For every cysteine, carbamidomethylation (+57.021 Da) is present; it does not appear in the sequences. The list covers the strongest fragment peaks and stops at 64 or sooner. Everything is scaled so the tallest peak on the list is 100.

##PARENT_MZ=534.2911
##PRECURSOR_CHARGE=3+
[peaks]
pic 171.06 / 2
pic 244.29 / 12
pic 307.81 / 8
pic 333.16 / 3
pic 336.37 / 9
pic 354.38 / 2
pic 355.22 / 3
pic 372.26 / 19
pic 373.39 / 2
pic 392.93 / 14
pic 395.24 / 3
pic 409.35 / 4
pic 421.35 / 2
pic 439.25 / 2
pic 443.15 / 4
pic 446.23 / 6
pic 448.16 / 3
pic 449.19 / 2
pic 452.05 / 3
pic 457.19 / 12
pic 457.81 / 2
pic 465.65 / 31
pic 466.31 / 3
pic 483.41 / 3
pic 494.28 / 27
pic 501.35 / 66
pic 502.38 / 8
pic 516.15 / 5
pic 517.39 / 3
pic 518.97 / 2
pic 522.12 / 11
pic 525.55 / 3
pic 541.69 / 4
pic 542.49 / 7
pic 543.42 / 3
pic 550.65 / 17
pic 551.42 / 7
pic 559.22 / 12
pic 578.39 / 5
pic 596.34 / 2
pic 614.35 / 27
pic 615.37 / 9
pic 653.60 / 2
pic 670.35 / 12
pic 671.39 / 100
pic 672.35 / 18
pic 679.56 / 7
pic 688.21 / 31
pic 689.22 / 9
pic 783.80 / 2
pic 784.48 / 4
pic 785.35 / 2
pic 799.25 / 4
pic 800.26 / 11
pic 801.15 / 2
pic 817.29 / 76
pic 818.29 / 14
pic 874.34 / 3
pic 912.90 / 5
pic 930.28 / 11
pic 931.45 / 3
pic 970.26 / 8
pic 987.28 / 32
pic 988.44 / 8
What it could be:
1. FNAILEELGIEQPK [99%]
Modifications: none
Formula: C73H117N17O23
Precursor mass error: +0.4 ppm
Intensity explained: 80%
Bond coverage: 10 of 13
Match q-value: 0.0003
Taxon: Oryza sativa
Measured neutral mass: 1599.851 Da
Peak assignments:
mz,ion
671.39,y6
817.29,b7
501.35,y4
987.28,b9
465.65,b8^2
688.21,b6
614.35,y5
494.28,b9^2
372.26,y3
672.35,y6+i
550.65,b10^2
392.93,y7^2
818.29,b7+i
559.22,b5
244.29,y2
930.28,b8
522.12,y9^2
336.37,y6^2
689.22,b6+i
307.81,y5^2
988.44,b9+i
502.38,y4+i
446.23,b4
578.39,y10^2
784.48,y7
409.35,b7^2
333.16,b3
931.45,b8+i
355.22,y3-NH3
785.35,y7+i
373.39,y3+i

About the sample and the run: Sample source (organism): Oryza sativa. The sample: material: undifferentiated cultured cells; extract: tryptic digest. Proteins were digested with trypsin. The data come from LTQ Orbitrap. Fragment masses are of low resolution, good to about 0.5 m/z.